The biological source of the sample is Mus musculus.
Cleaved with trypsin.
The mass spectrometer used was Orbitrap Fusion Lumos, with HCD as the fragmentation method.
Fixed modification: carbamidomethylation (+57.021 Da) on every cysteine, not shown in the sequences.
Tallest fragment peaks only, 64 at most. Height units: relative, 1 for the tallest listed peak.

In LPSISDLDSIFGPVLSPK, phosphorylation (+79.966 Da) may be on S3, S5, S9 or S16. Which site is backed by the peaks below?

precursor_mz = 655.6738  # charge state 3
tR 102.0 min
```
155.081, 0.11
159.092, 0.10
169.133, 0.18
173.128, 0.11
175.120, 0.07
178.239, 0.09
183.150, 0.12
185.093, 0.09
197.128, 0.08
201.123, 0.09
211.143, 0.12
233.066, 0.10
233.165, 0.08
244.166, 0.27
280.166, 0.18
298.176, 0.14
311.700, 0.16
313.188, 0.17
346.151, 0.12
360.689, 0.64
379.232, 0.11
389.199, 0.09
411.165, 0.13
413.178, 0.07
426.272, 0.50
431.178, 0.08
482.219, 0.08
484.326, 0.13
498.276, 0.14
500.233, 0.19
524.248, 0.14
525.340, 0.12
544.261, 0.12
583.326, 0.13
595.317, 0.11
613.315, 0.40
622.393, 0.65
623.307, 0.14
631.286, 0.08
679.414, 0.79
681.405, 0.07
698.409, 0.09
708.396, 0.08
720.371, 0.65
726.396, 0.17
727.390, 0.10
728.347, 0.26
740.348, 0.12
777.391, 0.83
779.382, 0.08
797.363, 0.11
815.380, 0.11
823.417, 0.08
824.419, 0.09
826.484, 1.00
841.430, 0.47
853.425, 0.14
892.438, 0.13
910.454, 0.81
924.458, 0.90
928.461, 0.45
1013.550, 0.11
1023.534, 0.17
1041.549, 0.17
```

Site assignment: S16 (LPSISDLDSIFGPVLS[Phospho]PK). The assignment to S16 agrees with y6 at 720.371, y7 at 777.391 and y8 at 924.458, while the assignment to S9 does not. Evidence: y6 at 720.371, y7 at 777.391 and y8 at 924.458. Fits S16. Does not fit S5. The modification must be on S16, not on S3, to fit y6 at 720.371, y7 at 777.391 and y8 at 924.458.

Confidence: high, 99%
Annotation: 826.48 = y8-H3PO4, 924.46 = y8, 777.39 = y7, 910.45 = b9-H2O, 679.41 = y7-H3PO4, 720.37 = y6, 622.39 = y6-H3PO4, 360.69 = y6++, 426.27 = y4-H3PO4, 841.43 = b8, 928.46 = b9, 613.32 = b6, 244.17 = y2, 500.23 = internal PSISD, 280.17 = b3-H2O, 169.13 = internal PV-CO, 313.19 = y3-H3PO4, 726.40 = b7, 1023.53 = b10-H2O, 1041.55 = b10, 311.70 = y6-H3PO4++, 298.18 = b3, 524.25 = y4, 411.17 = y3, 183.15 = a2, 211.14 = b2, 525.34 = y5-H3PO4, 173.13 = internal SI-CO, 1013.55 = a10, 155.08 = internal GP, 389.20 = y7++, 201.12 = internal SI, 185.09 = internal PS, 698.41 = a7, 823.42 = b8-H2O, 197.13 = internal PV, 431.18 = internal SDLD, 708.40 = b7-H2O